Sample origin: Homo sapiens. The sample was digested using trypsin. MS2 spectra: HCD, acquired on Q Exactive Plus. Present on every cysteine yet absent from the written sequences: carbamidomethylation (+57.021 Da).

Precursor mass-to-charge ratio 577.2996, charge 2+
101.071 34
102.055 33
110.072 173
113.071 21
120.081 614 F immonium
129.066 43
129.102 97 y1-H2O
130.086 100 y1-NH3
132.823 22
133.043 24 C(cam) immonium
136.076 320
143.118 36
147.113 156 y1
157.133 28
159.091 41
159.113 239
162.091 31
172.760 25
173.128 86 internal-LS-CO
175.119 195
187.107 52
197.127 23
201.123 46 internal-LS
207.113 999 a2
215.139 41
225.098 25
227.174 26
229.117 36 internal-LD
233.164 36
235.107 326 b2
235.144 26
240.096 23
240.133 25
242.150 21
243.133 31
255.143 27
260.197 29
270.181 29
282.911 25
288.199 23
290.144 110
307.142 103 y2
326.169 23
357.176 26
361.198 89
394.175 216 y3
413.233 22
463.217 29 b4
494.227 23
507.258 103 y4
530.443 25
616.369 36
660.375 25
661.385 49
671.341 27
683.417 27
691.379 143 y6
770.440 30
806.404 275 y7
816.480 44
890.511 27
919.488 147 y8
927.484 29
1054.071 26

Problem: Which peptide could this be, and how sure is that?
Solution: SFLDLALSCK
Match probability: 99%